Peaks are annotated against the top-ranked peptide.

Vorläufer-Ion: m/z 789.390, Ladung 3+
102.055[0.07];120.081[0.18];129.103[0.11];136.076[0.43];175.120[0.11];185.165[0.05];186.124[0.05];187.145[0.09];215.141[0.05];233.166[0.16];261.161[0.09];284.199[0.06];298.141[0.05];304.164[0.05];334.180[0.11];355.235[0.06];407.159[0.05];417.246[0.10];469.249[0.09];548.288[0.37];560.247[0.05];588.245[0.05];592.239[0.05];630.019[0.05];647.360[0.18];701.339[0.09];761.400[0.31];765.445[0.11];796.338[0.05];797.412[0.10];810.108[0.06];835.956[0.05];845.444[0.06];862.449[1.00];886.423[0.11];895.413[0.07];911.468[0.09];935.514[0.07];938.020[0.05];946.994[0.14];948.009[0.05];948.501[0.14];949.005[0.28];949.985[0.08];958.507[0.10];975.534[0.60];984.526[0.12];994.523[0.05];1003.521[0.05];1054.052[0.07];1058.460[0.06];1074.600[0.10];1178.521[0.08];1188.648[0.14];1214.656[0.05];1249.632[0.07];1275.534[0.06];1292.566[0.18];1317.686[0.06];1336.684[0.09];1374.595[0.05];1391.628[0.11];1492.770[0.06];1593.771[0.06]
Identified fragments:
ion	m/z
immonium E	102.055
immonium F	120.081
immonium Y	136.076
y1	175.120
int(IT-CO)	187.145
int(IT)	215.141
y2	304.164
b3	334.180
int(YEN)	407.159
y3	417.246
y4	548.288
y5	647.360
b6	701.339
y6	761.400
y7	862.449
b8	886.423
y8-NH3	958.507
y8	975.534
y9	1074.600
b10	1178.521
y10	1188.648
b11-NH3	1275.534
b11	1292.566
y11	1317.686
b12-NH3	1374.595
b12	1391.628
ID: IGYYGFGQYENVITNVMLER
Estimated probability: 99%
Mods: none
Elemental formula: C108H160N26O32S
Bonds covered: 14 of 19
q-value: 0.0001
From protein: Quinone-modifying oxidoreductase subunit QmoA (SAMN02745219_03059, A0A1M6L541)
Residues: 197-216
Measured neutral mass: 2365.148 Da
Order not fixed by the main ion series: I1-Y3, Y4-F6, G7-Q8

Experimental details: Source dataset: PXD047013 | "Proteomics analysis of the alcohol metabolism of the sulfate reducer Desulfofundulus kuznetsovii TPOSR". The specimen is from Desulfofundulus sp. TPOSR. Experimental condition: strain: TPOSR (DSM 110707); genome: GCF_011393055.1; material: cells; treatment: lactate (20 mM) as electron donor; time: mid-exponential phase. Protease: trypsin. The spectra come from Orbitrap Exploris 480, and fragmentation was by HCD.